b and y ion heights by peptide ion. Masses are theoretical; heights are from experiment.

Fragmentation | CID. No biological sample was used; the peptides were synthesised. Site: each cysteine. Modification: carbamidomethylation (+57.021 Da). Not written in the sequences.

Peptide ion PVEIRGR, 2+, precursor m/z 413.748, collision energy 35
productMz:729.437 | I:9 | ann:y6;
productMz:652.378 | I:9 | ann:b6;
productMz:630.368 | I:36 | ann:y5;
productMz:595.356 | I:15 | ann:b5;
productMz:501.326 | I:38 | ann:y4;
productMz:439.255 | I:4 | ann:b4;
productMz:388.242 | I:9 | ann:y3;
productMz:365.222 | I:27 | ann:y6^2;
productMz:326.171 | I:32 | ann:b3;
productMz:315.688 | I:22 | ann:y5^2;
productMz:298.182 | I:4 | ann:b5^2;
productMz:251.166 | I:100 | ann:y4^2;
productMz:232.140 | I:20 | ann:y2;
productMz:197.128 | I:39 | ann:b2;
productMz:175.119 | I:16 | ann:y1

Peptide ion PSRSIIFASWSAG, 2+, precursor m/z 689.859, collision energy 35
productMz:1232.642 | I:5 | ann:b11;
productMz:1194.627 | I:1 | ann:y11;
productMz:1145.610 | I:22 | ann:b10;
productMz:1038.526 | I:2 | ann:y10;
productMz:959.531 | I:26 | ann:b9;
productMz:951.493 | I:4 | ann:y9;
productMz:872.499 | I:43 | ann:b8;
productMz:838.409 | I:9 | ann:y8;
productMz:801.462 | I:30 | ann:b7;
productMz:725.325 | I:15 | ann:y7;
productMz:654.393 | I:54 | ann:b6;
productMz:652.343 | I:100 | ann:b12^2;
productMz:641.333 | I:15 | ann:y12^2;
productMz:616.825 | I:36 | ann:b11^2;
productMz:578.257 | I:18 | ann:y6;
productMz:573.309 | I:20 | ann:b10^2;
productMz:541.309 | I:21 | ann:b5;
productMz:507.220 | I:13 | ann:y5;
productMz:480.269 | I:6 | ann:b9^2;
productMz:436.753 | I:4 | ann:b8^2;
productMz:428.225 | I:6 | ann:b4;
productMz:420.188 | I:6 | ann:y4;
productMz:401.235 | I:3 | ann:b7^2;
productMz:341.193 | I:5 | ann:b3;
productMz:327.700 | I:3 | ann:b6^2;
productMz:234.108 | I:3 | ann:y3

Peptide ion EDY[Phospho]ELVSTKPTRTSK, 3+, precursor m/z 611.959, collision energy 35
productMz:852.914 | I:1 | ann:y14^2;
productMz:844.382 | I:2 | ann:b14^2;
productMz:795.400 | I:4 | ann:y13^2;
productMz:689.394 | I:6 | ann:y6;
productMz:673.886 | I:3 | ann:y12^2;
productMz:573.242 | I:3 | ann:b9^2;
productMz:552.822 | I:14 | ann:y10^2;
productMz:503.288 | I:100 | ann:y9^2;
productMz:459.772 | I:4 | ann:y8^2;
productMz:409.248 | I:5 | ann:y7^2;
productMz:345.201 | I:4 | ann:y6^2

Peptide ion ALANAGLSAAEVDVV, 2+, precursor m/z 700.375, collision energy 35
productMz:1282.664 | I:8 | ann:b14;
productMz:1183.595 | I:100 | ann:b13;
productMz:1144.584 | I:10 | ann:y12;
productMz:1068.568 | I:65 | ann:b12;
productMz:1030.542 | I:10 | ann:y11;
productMz:969.500 | I:38 | ann:b11;
productMz:959.504 | I:15 | ann:y10;
productMz:902.483 | I:3 | ann:y9;
productMz:840.457 | I:23 | ann:b10;
productMz:789.399 | I:47 | ann:y8;
productMz:769.420 | I:18 | ann:b9;
productMz:631.330 | I:20 | ann:y6;
productMz:611.351 | I:60 | ann:b7;
productMz:560.293 | I:18 | ann:y5;
productMz:498.267 | I:18 | ann:b6;
productMz:441.246 | I:12 | ann:b5;
productMz:431.250 | I:15 | ann:y4;
productMz:370.208 | I:10 | ann:b4;
productMz:332.182 | I:12 | ann:y3;
productMz:256.166 | I:5 | ann:b3;
productMz:217.155 | I:3 | ann:y2